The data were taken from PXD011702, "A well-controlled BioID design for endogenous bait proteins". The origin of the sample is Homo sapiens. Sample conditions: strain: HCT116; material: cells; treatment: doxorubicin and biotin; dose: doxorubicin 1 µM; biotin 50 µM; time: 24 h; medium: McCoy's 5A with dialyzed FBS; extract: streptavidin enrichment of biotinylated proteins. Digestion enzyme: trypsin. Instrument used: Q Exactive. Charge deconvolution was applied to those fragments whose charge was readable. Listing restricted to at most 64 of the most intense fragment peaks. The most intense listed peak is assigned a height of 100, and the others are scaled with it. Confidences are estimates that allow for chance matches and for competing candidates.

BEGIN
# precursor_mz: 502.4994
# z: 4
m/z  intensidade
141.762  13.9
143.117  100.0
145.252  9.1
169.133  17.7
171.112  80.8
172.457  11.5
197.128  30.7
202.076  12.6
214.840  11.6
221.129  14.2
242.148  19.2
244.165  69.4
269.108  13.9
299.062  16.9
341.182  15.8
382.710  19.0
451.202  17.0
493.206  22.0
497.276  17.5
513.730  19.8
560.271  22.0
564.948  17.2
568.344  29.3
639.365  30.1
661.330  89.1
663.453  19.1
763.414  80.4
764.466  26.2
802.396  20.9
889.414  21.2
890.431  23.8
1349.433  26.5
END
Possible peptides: {"LQGINCGPDFTPSFANLGR": "low, 60%"}
Precursor neutral mass: 2005.968 Da
Identified fragments: 661.330 (y12++), 242.148 (b2), 382.710 (y7++)